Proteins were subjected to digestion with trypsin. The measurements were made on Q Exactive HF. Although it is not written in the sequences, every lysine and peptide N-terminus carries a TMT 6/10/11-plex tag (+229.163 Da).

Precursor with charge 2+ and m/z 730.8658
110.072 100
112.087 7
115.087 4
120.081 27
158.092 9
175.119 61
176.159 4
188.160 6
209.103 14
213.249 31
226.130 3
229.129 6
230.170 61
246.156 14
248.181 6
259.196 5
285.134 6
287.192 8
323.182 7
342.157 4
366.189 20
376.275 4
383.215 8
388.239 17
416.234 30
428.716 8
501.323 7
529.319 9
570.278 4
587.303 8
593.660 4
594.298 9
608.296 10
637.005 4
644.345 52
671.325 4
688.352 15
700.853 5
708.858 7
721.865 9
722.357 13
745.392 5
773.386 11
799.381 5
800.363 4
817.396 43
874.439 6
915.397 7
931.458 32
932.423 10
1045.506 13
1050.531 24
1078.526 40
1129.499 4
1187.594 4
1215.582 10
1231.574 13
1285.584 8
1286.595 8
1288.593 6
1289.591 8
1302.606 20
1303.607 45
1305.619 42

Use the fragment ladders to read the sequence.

Precursor m/z 730.8658, charge 2+, neutral mass 1459.717 Da.

The y ions, taken from the C-terminus, build up from water plus a proton (19.018):
y1 175.119: +156.101 = R
y2 246.156: +71.037 = A
y3 383.215: +137.059 = H
y5 587.303: +204.088 = a gap (could be F + G, in either order)
y6 688.352: +101.049 = T
y7 817.396: +129.044 = E
y8 932.423: +115.027 = D
y9 1045.506: +113.083 = L/I
Subtract the last y ion from the whole peptide (MH+): 415.22 = a gap (could be A + D, or E + G, after taking off the terminal +229.16, in either order)

b ions: N-terminus first, starting mass one proton (1.007):
b1 287.192: +286.185 = G with the terminal +229.16
b2 416.234: +129.042 = E
b3 529.319: +113.085 = L/I
b4 644.345: +115.026 = D
b5 773.386: +129.041 = E
b6 874.439: +101.053 = T
b7 931.458: +57.019 = G
b8 1078.526: +147.068 = F
b9 1215.582: +137.056 = H
Delta mass, final b ion to full peptide (MH+ minus water): 227.13 = a gap (could be A + R, or L/I + N, or Q + V, in either order)

The spectrum is assigned to GELDETGFHAR, calculated mass 1459.726 Da. Telling L from I takes more than these masses.

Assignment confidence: 99%
Interpreted peaks: y1 +R (175.119), y2 +A (246.156), y3 +H (383.215), y5 +GF (587.303), y6 +T (688.352), y7 +E (817.396), y8 +D (932.423), y9 +L (1045.506), b1 +G (287.192), b2 +E (416.234), b3 +L (529.319), b4 +D (644.345), b5 +E (773.386), b6 +T (874.439), b7 +G (931.458), b8 +F (1078.526), b9 +H (1215.582), b9++ (608.296), y1-NH3 (158.092), y2-NH3 (229.129), y3-NH3 (366.189), y5-NH3 (570.278), y6-NH3 (671.325), y7-H2O (799.381), y7-NH3 (800.363), y8-NH3 (915.397), a1 (259.196), a2 (388.239), a3 (501.323), a5 (745.392), a8 (1050.531), a9 (1187.594), prec-H2O++ (721.865), prec-NH3++ (722.357), int(HA) (209.103), int(FH) (285.134), int(GFH) (342.157), imm(H) (110.072), imm(R-NH3) (112.087), imm(F) (120.081), whole tag (230.170)